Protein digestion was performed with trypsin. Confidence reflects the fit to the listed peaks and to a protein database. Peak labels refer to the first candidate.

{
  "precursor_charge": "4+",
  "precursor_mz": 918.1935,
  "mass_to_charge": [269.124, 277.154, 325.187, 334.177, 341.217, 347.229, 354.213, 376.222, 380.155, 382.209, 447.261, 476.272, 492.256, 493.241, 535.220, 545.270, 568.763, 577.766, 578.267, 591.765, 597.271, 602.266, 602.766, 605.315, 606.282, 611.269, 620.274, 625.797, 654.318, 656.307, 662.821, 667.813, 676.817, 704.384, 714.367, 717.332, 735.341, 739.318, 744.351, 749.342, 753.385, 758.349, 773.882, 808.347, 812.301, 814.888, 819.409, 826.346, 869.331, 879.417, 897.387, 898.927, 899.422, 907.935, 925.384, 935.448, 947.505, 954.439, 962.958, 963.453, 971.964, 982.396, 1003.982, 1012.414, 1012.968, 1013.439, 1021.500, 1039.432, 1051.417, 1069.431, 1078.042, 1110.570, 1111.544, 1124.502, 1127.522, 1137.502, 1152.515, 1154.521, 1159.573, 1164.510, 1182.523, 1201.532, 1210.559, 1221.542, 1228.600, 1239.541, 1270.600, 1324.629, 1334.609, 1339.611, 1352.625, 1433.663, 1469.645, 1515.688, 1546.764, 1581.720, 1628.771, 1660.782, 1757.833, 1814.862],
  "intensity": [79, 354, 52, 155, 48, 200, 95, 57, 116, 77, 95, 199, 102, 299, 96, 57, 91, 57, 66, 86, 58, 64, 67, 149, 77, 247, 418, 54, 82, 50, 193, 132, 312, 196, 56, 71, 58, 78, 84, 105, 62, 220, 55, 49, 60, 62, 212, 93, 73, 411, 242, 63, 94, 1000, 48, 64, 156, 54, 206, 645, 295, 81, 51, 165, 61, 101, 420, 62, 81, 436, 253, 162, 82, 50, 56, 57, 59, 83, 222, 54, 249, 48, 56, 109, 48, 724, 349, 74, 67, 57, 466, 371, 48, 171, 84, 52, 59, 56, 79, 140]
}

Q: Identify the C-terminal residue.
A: K, that is, lysine.

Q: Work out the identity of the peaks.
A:
y3	347.229
y4	476.272
y5	605.315
y6	704.384
y7	819.409
y8	947.505
y9	1110.570
y10	1270.600
y11	1433.663
y11++	717.332
y12++	773.882
y13	1660.782
y14	1757.833
y14++	879.417
y15	1814.862
y15++	907.935
y16++	971.964
y17++	1021.500
y18++	1078.042
y19++	1159.573
b5	492.256
b7	739.318
b8	826.346
b9	897.387
b10	1012.414
b11	1069.431
b11++	535.220
b12	1182.523
b12++	591.765
b13	1239.541
b13++	620.274
b14	1352.625
b14++	676.817
b15	1515.688
b15++	758.349
b16	1628.771
b16++	814.888
y15-H2O++	898.927
y15-NH3++	899.422
y16-H2O++	962.958
y16-NH3++	963.453
b8-H2O	808.347
b11-H2O	1051.417
b12-H2O	1164.510
b13-H2O	1221.542
b13-H2O++	611.269
b14-H2O	1334.609
b14-H2O++	667.813
b15-H2O++	749.342
a12	1154.521
a14	1324.629
GPN internal	269.124
LY internal	277.154
PNL internal	325.187
GLY internal	334.177
LVQ internal	341.217
YLV internal	376.222
VQGP internal	382.209
LGLY internal	447.261

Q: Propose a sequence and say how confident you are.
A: SLGPHSC[Carbamidomethyl]SAN[Deamidated]GLGLYLVQGPNLYC[Carbamidomethyl]YKDVEELSK
Confidence: high, 99%
Other contenders: none in contention